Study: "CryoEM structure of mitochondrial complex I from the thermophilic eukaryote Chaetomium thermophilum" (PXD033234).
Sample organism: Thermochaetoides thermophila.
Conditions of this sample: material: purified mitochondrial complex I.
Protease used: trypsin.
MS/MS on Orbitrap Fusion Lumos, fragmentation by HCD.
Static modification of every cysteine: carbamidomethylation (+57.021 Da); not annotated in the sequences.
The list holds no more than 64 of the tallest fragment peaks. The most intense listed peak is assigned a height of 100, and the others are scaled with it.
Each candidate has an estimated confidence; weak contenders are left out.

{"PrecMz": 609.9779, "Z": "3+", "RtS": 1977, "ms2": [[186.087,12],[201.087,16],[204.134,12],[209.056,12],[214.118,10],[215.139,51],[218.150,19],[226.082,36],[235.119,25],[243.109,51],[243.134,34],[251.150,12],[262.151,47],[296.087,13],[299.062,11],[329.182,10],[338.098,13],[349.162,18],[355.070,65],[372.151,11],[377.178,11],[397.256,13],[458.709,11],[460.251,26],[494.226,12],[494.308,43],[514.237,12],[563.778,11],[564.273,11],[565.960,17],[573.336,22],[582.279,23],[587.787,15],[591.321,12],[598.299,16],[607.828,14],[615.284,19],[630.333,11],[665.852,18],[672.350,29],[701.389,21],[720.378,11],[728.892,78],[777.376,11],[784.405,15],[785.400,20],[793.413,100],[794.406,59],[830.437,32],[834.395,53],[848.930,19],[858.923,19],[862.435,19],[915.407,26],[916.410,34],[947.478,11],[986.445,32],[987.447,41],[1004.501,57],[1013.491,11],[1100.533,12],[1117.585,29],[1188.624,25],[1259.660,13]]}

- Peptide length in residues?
  15 residues.

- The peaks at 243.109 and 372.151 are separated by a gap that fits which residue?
  The match is glutamate (E): gap 129.042, residue mass 129.043.

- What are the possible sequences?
  NQELEREVEQLNQAK
ID confidence: 99%

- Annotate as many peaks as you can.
  218.150 y_2; 226.082 b_2-NH3; 243.109 b_2; 329.182 y_3-NH3; 372.151 b_3; 377.178 b_6-NH3++; 460.251 y_4; 564.273 b_9++; 573.336 y_5; 607.828 y_10++; 672.350 y_11++; 701.389 y_6; 720.378 y_12-NH3++; 728.892 y_12++; 784.405 y_13-H2O++; 793.413 y_13++; 830.437 y_7; 848.930 y_14-NH3++

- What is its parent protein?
  GRIP domain-containing protein (CTHT_0011310, G0S0U9, Chaetomium thermophilum), residues 425 to 439.